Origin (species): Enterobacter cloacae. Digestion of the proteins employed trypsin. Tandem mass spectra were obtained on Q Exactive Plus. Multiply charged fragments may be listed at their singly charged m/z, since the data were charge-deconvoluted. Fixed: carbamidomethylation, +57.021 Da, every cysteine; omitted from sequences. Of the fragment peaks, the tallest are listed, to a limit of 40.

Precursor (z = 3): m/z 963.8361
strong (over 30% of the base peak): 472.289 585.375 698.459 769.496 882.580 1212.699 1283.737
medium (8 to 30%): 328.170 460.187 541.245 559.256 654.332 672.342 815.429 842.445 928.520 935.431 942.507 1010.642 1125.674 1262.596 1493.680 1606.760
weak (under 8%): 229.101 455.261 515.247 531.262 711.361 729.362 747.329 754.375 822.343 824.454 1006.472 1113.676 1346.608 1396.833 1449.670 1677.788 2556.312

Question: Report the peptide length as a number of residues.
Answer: A total of 28 residues.

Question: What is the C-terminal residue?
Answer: Residue: arginine (R).

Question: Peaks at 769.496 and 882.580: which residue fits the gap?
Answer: The gap is 113.084, which matches leucine or isoleucine (L/I), residue mass 113.084.

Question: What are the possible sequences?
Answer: SGSPMVIGLGM(ox)GENFIASDQLALLPVTR
Match confidence: 99%
Alternative assignments: none found

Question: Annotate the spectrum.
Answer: 472.289 y4; 769.496 y7; 1283.737 y12; 585.375 y5; 698.459 y6; 882.580 y8; 1212.699 y11; 559.256 b6; 672.342 b7; 1010.642 y9; 842.445 b9; 1493.680 b15; 654.332 b7-H2O; 1125.674 y10; 541.245 b6-H2O; 460.187 b5; 328.170 internal PMV; 942.507 p-CH4SO^3; 1606.760 b16; 729.362 b8; 455.261 y4-NH3; 1396.833 y13; 1346.608 b14; 229.101 internal PM; 531.262 a6